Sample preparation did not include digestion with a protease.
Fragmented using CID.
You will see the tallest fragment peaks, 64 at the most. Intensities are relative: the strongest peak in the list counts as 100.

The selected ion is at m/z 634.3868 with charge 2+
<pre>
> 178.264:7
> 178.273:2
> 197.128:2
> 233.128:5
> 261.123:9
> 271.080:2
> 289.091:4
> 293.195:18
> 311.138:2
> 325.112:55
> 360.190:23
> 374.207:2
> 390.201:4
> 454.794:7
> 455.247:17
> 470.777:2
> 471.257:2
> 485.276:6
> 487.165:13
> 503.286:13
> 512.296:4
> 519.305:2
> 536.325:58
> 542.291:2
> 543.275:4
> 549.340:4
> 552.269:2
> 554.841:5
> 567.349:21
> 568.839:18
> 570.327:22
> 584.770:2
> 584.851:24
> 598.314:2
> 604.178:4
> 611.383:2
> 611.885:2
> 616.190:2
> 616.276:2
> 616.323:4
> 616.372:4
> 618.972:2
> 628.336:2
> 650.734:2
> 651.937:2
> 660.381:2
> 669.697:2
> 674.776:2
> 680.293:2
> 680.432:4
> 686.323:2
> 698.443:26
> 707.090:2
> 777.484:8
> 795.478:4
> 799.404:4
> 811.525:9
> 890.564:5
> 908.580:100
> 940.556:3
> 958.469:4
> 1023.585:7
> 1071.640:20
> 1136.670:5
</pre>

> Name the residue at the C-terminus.
Leucine or isoleucine (L/I)

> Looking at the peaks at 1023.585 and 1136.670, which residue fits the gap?
Observed difference: 113.085. Matching residue: leucine or isoleucine (L/I). Residue mass: 113.084.

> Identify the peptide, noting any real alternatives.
{"VPYPLPKIDLI": "confident"}

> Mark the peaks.
698.44 is y6 | 811.53 is y7 | 908.58 is y8 | 454.79 is y8++ | 1071.64 is y9 | 536.33 is y9++ | 584.85 is y10++ | 197.13 is b2 | 360.19 is b3 | 570.33 is b5 | 795.48 is b7 | 1023.59 is b9 | 512.30 is b9++ | 1136.67 is b10 | 568.84 is b10++ | 680.43 is y6-H2O | 503.29 is b9-H2O++ | 233.13 is internal-PY-CO | 261.12 is internal-PY | 374.21 is internal-YPL | 471.26 is internal-PYPL | 567.35 is internal-PKIDL

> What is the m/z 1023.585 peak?
What appears at m/z 1023.585 is b9, namely the first 9 residues (VPYPLPKID), charge 1+.

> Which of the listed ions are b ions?
b2, b3, b5, b7, b9 and b10.

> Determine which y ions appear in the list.
y6, y7, y8, y9 and y10.